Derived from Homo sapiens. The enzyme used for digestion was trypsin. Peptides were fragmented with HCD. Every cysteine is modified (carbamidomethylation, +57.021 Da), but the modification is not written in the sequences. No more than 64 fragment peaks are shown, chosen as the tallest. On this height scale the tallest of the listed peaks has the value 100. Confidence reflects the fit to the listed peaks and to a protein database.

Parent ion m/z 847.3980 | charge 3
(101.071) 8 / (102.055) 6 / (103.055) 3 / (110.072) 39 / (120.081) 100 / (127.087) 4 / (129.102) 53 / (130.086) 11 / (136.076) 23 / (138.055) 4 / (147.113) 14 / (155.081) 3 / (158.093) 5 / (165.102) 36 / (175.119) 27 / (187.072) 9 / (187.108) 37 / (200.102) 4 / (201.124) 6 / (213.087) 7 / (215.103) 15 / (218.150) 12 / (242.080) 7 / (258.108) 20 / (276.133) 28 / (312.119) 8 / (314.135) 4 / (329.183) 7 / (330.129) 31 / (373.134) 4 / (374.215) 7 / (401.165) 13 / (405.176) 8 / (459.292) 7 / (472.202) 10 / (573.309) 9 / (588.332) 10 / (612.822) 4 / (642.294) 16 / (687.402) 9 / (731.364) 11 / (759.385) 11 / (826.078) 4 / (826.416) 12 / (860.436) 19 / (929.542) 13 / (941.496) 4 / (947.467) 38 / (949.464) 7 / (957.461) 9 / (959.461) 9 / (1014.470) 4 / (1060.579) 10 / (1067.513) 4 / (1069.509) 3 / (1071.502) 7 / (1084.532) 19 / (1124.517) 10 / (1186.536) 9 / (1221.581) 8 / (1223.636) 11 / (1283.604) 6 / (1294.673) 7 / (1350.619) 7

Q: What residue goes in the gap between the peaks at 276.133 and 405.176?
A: The residue matching the gap of 129.043 is glutamate (E), residue mass 129.043.

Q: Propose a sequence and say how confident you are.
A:
1. FQEAEYKFFEHHSTWAQAQR (prob. 99%)

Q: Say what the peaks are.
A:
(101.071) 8 [immonium Q] / (102.055) 6 [immonium E] / (103.055) 3 [?] / (110.072) 39 [immonium H] / (120.081) 100 [immonium F] / (127.087) 4 [?] / (129.102) 53 [?] / (130.086) 11 [?] / (136.076) 23 [immonium Y] / (138.055) 4 [?] / (147.113) 14 [?] / (155.081) 3 [?] / (158.093) 5 [y1-NH3] / (165.102) 36 [?] / (175.119) 27 [y1] / (187.072) 9 [?] / (187.108) 37 [?] / (200.102) 4 [internal AQ] / (201.124) 6 [?] / (213.087) 7 [?] / (215.103) 15 [?] / (218.150) 12 [?] / (242.080) 7 [?] / (258.108) 20 [internal QE] / (276.133) 28 [b2] / (312.119) 8 [internal EAE-H2O] / (314.135) 4 [?] / (329.183) 7 [?] / (330.129) 31 [internal EAE] / (373.134) 4 [?] / (374.215) 7 [y3] / (401.165) 13 [?] / (405.176) 8 [b3] / (459.292) 7 [?] / (472.202) 10 [?] / (573.309) 9 [y5] / (588.332) 10 [?] / (612.822) 4 [?] / (642.294) 16 [?] / (687.402) 9 [?] / (731.364) 11 [?] / (759.385) 11 [y6] / (826.078) 4 [?] / (826.416) 12 [?] / (860.436) 19 [y7] / (929.542) 13 [?] / (941.496) 4 [?] / (947.467) 38 [y8] / (949.464) 7 [?] / (957.461) 9 [?] / (959.461) 9 [y15-H2O 2+] / (1014.470) 4 [?] / (1060.579) 10 [?] / (1067.513) 4 [y9-NH3] / (1069.509) 3 [?] / (1071.502) 7 [?] / (1084.532) 19 [y9] / (1124.517) 10 [y18-NH3 2+] / (1186.536) 9 [?] / (1221.581) 8 [y10] / (1223.636) 11 [?] / (1283.604) 6 [?] / (1294.673) 7 [?] / (1350.619) 7 [y11]

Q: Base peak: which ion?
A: m/z 120.081: immonium F, the immonium ion of phenylalanine.